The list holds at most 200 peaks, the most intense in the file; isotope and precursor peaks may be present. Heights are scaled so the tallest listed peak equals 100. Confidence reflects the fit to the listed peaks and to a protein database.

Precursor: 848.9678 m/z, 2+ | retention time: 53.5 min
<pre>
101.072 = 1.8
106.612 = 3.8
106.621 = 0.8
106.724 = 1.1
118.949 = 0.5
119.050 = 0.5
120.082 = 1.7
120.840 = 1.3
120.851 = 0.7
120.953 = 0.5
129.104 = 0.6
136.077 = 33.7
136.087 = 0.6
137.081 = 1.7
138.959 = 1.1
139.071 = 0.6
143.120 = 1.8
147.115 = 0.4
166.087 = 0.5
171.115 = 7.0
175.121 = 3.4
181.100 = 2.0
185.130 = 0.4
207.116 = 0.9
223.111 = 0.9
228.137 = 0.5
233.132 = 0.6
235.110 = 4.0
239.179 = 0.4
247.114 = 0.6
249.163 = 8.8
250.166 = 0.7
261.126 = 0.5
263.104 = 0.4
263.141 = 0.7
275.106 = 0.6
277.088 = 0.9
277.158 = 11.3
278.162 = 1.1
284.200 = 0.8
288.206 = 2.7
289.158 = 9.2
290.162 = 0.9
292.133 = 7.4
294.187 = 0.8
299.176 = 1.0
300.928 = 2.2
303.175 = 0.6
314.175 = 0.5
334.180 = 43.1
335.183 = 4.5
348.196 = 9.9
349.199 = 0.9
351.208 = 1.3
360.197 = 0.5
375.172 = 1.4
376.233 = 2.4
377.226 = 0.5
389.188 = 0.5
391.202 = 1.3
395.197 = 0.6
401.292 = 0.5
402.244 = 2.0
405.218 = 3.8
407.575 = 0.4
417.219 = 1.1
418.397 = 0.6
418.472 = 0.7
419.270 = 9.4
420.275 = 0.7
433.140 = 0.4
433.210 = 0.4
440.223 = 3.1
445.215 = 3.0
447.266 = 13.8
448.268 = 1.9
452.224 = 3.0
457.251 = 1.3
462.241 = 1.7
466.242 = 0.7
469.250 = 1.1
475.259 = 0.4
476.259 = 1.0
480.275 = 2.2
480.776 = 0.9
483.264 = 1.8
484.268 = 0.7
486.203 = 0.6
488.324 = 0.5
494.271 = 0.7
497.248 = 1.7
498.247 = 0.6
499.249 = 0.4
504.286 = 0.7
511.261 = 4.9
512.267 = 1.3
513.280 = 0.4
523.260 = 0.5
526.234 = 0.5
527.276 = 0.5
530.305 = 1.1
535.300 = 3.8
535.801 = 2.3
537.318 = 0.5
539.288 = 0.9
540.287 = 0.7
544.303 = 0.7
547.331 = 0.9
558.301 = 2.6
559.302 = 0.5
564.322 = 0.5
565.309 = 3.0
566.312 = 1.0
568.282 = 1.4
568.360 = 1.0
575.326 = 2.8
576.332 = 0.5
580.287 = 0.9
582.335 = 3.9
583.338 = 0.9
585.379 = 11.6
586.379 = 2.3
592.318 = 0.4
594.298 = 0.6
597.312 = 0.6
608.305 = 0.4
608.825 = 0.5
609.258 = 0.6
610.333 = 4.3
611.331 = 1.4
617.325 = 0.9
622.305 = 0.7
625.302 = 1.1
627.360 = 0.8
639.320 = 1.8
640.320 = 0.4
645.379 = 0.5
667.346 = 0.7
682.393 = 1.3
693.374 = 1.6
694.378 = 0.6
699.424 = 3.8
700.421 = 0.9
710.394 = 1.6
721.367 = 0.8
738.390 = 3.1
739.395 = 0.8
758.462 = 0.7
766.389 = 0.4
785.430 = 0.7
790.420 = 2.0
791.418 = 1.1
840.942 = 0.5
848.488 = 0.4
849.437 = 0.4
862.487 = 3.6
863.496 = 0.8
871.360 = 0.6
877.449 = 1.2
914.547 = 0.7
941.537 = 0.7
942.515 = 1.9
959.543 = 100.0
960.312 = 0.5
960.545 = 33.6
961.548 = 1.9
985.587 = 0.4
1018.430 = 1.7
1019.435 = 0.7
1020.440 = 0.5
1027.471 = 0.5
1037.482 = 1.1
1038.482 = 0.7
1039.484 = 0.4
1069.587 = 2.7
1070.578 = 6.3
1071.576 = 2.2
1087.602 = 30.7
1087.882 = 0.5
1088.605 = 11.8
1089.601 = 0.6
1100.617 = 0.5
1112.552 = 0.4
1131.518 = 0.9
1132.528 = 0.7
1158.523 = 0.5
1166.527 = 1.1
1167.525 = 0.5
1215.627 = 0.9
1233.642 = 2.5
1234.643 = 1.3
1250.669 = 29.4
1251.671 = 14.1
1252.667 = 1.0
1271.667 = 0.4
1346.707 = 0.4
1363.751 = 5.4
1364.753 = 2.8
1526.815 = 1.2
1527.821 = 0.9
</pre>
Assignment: VAYLYQPYNPSILR
Conf.: very high
Molecular formula: C81H121N19O21; Bond coverage: 12 of 13; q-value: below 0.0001; Neutral mass: 1695.921 Da
Fragment matches: y1 at 175.121 | y2 at 288.206 | y3 at 401.292 | y4 at 488.324 | y5 at 585.379 | y6 at 699.424 | y7 at 862.487 | y8 at 959.543 | y8++ at 480.275 | y9 at 1087.602 | y9++ at 544.303 | y10 at 1250.669 | y11 at 1363.751 | y12 at 1526.815 | b2 at 171.115 | b3 at 334.180 | b4 at 447.266 | b5 at 610.333 | b6 at 738.390 | b9 at 1112.552 | y6-NH3 at 682.393 | y8-H2O at 941.537 | y8-NH3 at 942.515 | y9-H2O at 1069.587 | y9-NH3 at 1070.578 | y9-H2O++ at 535.300 | y10-NH3 at 1233.642 | y10-NH3++ at 617.325 | y13-H2O++ at 790.420 | b5-H2O at 592.318 | b6-NH3 at 721.367 | a2 at 143.120 | a4 at 419.270 | a5 at 582.335 | a6 at 710.394 | int(AY-CO) at 207.116 | int(PY-CO) at 233.132 | int(AY) at 235.110 | int(YL-CO) at 249.163 | int(PY) at 261.126 | int(YL) at 277.158 | int(YQ) at 292.133 | int(AYL) at 348.196 | int(PYN) at 375.172 | int(YQP) at 389.188 | int(LYQ) at 405.218 | int(YLY) at 440.223 | int(AYLY) at 511.261 | int(YLYQ) at 568.282 | imm(Q) at 101.072 | imm(Y) at 136.077 | imm(Y) isotope at 137.081 | int(YL-CO) isotope at 250.166 | int(YL) isotope at 278.162 | b3 isotope at 335.183 | int(AYL) isotope at 349.199 | a4 isotope at 420.275 | b4 isotope at 448.268 | y8++ isotope at 480.776 | int(AYLY) isotope at 512.267 | y9-H2O++ isotope at 535.801 | a5 isotope at 583.338 | y5 isotope at 586.379 | y6 isotope at 700.421 | b6 isotope at 739.395 | y7 isotope at 863.496 | y8 isotope at 960.545 | y8 2nd isotope at 961.548 | y9-NH3 isotope at 1071.576 | y9 isotope at 1088.605 | y9 2nd isotope at 1089.601 | y10-NH3 isotope at 1234.643 | y10 isotope at 1251.671 | y11 isotope at 1364.753 | y12 isotope at 1527.821
Apparently also in the isolation window: LAELGNDAGVIGAASLAR [z=2] - b2 at 185.130 | b3 at 314.175 | y7 at 645.379 | y8 at 758.462 | y10 at 914.547 | y11 at 985.587 | y12 at 1100.617 | b14 at 1252.667

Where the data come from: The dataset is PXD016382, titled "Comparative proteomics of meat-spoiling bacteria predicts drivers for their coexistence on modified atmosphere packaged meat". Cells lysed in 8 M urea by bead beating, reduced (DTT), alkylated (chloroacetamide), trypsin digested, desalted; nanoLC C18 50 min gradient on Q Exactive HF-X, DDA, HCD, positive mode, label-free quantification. Conditions of this sample: material: bacterial cells; medium: meat simulation medium; time: exponential growth phase. The proteins had been digested by trypsin. Instrument: Q Exactive HF-X; fragmentation: HCD.